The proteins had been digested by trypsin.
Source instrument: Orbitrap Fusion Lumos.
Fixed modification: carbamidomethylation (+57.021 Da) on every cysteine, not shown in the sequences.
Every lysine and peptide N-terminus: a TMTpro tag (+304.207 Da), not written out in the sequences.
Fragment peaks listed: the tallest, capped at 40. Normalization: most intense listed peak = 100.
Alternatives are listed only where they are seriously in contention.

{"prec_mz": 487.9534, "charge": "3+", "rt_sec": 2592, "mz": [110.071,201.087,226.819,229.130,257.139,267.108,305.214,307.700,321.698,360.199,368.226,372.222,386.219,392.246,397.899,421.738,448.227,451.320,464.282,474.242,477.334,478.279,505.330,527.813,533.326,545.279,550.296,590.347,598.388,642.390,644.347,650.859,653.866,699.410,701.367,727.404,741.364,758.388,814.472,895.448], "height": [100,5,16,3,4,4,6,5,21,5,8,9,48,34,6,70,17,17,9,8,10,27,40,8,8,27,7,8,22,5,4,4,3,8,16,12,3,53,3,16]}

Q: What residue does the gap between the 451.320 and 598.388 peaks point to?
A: With a residue mass of 147.068, phenylalanine (F) matches the gap of 147.068.

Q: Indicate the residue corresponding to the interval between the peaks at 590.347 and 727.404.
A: The spacing of 137.057 matches histidine (H), whose residue mass is 137.059.

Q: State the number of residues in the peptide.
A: 7 residues long.

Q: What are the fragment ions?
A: {"110.071": "immonium H", "505.330": "a2", "598.388": "y2", "451.320": "y1", "727.404": "b4", "699.410": "a4", "368.226": "y3++", "533.326": "b2", "590.347": "b3", "305.214": "cleaved tag"}

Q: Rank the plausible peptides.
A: IDGHHFK (near certain, 98%)
Probable co-eluting peptide: SLHEALVHGGVANNAR/4 at m/z 488.02, with y3 360.199, y4 474.242, y5 545.279, b3 642.390, y6 644.347, y7 701.367, y8 758.388, y9 895.448